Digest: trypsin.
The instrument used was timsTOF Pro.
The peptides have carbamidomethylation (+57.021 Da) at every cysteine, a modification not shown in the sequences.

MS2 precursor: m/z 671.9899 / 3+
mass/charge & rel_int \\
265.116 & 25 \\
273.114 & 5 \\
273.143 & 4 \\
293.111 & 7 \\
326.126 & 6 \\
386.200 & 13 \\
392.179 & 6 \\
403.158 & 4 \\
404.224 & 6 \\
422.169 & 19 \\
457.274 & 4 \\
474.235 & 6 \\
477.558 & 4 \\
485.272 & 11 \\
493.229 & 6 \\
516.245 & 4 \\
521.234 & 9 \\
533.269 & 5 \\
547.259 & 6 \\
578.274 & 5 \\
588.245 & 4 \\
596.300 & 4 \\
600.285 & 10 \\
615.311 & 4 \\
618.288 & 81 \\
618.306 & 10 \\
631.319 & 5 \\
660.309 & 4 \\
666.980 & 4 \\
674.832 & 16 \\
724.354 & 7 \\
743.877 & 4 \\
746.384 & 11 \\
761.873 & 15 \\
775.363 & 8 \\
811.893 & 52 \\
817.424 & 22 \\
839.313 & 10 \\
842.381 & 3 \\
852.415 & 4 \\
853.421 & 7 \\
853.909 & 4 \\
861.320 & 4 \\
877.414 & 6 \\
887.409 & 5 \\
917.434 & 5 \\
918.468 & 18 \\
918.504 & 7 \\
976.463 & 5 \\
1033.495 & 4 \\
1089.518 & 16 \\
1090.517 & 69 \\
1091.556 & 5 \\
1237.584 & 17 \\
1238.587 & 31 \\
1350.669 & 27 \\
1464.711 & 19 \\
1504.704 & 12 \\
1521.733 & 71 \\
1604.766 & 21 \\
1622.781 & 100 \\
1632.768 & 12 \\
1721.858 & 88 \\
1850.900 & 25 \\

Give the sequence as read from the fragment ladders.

For the precursor at m/z 671.9899 in charge state 3+, the neutral mass is 2012.948 Da.

y series | from C-terminus | start H2O + H+ (19.018):
y? 422.169: +403.151 = an unread stretch
y? 521.234: +99.065 = V
y? 618.288: +97.054 = P
y? 746.384: +128.096 = K
y? 817.424: +71.040 = A
y? 918.468: +101.044 = T
y? 1033.495: +115.027 = D
y? 1090.517: +57.022 = G
y? 1237.584: +147.067 = F
y? 1350.669: +113.085 = L/I
y? 1464.711: +114.042 = N
y? 1521.733: +57.022 = G
y? 1622.781: +101.048 = T
y? 1721.858: +99.077 = V
y? 1850.900: +129.042 = E
MH+ - last y ion: 163.06 = Y

b series, read from the N-terminus, beginning at a proton (1.007):
b2 293.111: +292.104 = possibly E + Y (order not shown)
b3 392.179: +99.068 = V
b4 493.229: +101.050 = T

These singly charged ions give only part of the sequence: YEVTGNLFGDTAKPV[403.151]. Each L may be isoleucine.

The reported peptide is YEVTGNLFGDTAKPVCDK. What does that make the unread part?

403.151 Da is C(cam)DK, whose residues add up to 403.153.
The peptide's calculated mass is 2012.951 Da.

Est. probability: 0.99
Identified fragments: 265.116 is a2; 293.111 is b2; 386.200 is internal TGNL; 392.179 is b3; 422.169 is y3; 493.229 is b4; 521.234 is y4; 600.285 is y5-H2O; 618.288 is y5; 746.384 is y6; 811.893 is y15++; 817.424 is y7; 852.415 is y16-H2O++; 917.434 is y17-NH3++; 918.468 is y8; 1033.495 is y9; 1090.517 is y10; 1237.584 is y11; 1350.669 is y12; 1464.711 is y13; 1504.704 is y14-NH3; 1521.733 is y14; 1604.766 is y15-H2O; 1622.781 is y15; 1721.858 is y16; 1850.900 is y17